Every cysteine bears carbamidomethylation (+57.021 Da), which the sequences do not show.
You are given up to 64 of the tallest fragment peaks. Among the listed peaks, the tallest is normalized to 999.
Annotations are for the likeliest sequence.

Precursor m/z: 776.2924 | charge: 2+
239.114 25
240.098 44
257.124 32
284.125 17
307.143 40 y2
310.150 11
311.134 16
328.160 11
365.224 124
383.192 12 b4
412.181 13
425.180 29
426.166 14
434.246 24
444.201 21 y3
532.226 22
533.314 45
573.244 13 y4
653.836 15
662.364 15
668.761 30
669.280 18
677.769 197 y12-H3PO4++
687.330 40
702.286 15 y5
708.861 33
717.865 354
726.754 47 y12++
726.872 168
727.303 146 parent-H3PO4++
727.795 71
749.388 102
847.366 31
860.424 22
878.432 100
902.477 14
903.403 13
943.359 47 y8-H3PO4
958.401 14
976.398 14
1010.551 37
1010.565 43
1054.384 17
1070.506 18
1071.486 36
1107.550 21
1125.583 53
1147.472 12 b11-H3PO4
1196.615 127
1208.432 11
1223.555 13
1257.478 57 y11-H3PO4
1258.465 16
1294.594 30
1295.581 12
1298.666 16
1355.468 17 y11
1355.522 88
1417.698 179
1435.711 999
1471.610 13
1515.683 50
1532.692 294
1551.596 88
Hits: {"VPGEQGS(+79.97)DEEHCK": "probable, 90%"}
PTMs: phosphorylation on S7 | Calculated mass: 1550.5709 Da | Bonds covered: 7 of 12 | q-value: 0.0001 | Source protein: Protein timeless homolog (TIMELESS, Q9UNS1) | Protein's organism: Homo sapiens | Measured neutral mass: 1550.570 Da | Stretches of unproven order: G3-E4, Q5-D8, C12-K13

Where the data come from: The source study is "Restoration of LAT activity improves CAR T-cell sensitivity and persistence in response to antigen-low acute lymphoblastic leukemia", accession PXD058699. This sample is of Homo sapiens origin. Peptides were generated by digestion with trypsin. The peptides were measured on Q Exactive HF-X. Fragment m/z values are singly charged equivalents where a charge could be assigned, and as recorded otherwise.